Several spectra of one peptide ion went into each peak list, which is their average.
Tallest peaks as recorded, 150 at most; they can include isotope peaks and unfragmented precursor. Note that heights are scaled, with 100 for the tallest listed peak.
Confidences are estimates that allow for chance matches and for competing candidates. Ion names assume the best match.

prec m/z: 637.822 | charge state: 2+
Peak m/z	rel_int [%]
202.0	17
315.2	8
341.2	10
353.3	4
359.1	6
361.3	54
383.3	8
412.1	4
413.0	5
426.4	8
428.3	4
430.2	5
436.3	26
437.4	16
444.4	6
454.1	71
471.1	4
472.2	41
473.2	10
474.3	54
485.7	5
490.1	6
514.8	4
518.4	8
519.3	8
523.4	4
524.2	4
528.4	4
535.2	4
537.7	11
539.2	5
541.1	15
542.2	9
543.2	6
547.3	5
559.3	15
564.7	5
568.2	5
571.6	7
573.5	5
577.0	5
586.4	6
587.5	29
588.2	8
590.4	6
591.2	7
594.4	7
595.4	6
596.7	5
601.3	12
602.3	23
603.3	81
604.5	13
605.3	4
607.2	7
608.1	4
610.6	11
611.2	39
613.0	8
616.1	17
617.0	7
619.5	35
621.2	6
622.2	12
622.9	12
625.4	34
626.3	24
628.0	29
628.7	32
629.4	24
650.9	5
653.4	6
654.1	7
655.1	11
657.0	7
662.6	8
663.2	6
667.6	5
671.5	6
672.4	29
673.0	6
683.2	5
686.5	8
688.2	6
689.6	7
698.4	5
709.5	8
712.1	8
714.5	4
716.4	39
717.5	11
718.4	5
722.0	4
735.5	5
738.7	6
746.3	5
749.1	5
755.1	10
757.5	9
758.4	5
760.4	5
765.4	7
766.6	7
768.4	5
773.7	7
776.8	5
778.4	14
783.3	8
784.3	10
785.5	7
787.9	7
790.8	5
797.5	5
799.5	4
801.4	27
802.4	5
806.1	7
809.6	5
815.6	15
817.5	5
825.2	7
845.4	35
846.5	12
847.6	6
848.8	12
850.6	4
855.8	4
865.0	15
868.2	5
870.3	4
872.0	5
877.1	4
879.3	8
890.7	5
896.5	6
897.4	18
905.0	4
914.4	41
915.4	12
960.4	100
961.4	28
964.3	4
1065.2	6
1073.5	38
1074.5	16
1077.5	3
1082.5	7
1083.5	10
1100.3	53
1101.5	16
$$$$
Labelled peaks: 361.3 is y2 | 474.3 is y3 | 603.3 is y4 | 716.4 is y5 | 845.4 is y6 | 960.4 is y7 | 1073.5 is y8 | 202.0 is b2 | 315.2 is b3 | 430.2 is b4 | 559.3 is b5 | 672.4 is b6 | 801.4 is b7 | 914.4 is b8 | 698.4 is y5-H2O | 412.1 is b4-H2O | 783.3 is b7-H2O | 784.3 is b7-NH3 | 896.5 is b8-H2O | 897.4 is b8-NH3 | 1082.5 is b9-H2O | 1083.5 is b9-NH3 | 628.7 is prec-H2O^2 | 717.5 is y5 iso1 | 802.4 is b7 iso1 | 846.5 is y6 iso1 | 915.4 is b8 iso1 | 961.4 is y7 iso1 | 1074.5 is y8 iso1
Putative peptide: SNIDELELWR
ID confidence: confident, 99%
Intensity explained: 38%; Bond coverage: 7 of 9; Protein: Ribosome biogenesis protein nsa1 (nsa1, O94698); Residues whose order the peaks leave open: S1-N2, W9-R10

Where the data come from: Sample organism: Schizosaccharomyces pombe. Fragmentation: CID. Fragment masses are of low resolution, good to about 0.5 m/z.